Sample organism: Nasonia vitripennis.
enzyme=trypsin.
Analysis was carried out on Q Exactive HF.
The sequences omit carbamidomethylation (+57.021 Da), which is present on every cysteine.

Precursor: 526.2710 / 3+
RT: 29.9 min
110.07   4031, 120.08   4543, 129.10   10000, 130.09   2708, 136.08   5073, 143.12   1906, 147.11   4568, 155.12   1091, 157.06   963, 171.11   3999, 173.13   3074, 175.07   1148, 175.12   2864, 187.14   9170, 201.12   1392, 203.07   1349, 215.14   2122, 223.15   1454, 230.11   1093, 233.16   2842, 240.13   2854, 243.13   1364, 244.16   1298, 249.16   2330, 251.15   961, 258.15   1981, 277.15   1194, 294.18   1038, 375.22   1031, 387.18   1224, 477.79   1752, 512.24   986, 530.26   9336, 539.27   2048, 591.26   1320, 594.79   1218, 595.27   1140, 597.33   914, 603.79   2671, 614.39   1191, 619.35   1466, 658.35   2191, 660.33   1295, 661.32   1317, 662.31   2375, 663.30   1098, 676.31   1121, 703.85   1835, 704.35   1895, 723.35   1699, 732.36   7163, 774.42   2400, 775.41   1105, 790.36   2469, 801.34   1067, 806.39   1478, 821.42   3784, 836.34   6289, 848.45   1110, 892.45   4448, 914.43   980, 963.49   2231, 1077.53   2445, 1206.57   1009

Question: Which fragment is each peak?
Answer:
m/z 129.10: y1-H2O
m/z 530.26: y6
m/z 732.36: y15^2
m/z 136.08: imm Y
m/z 147.11: y1
m/z 892.45: y9
m/z 171.11: b2
m/z 821.42: y8
m/z 173.13: internal-SL-CO
m/z 240.13: b3-H2O
m/z 130.09: y1-NH3
m/z 603.79: y12^2
m/z 1077.53: y11
m/z 963.49: y10
m/z 658.35: y7
m/z 215.14: internal-LE-CO
m/z 539.27: y11^2
m/z 258.15: b3
m/z 143.12: a2
m/z 704.35: y14^2 M+1
m/z 703.85: y14^2
m/z 723.35: y15-H2O^2
m/z 201.12: internal-SL
m/z 243.13: internal-LE
m/z 660.33: y13^2
m/z 594.79: y12-H2O^2
m/z 1206.57: y12
m/z 512.24: y6-H2O

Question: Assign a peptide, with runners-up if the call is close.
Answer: IGSLENAAYKPGGGDK (prob. 0.99)

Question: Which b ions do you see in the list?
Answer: b2 and b3.

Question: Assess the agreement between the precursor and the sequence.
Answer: The error is +1.2 ppm, given a calculated m/z of 526.2704.

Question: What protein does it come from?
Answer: Microtubule-associated protein (A0A7M7PY68), residues 166 to 181; number of other genes with the same peptide: 3.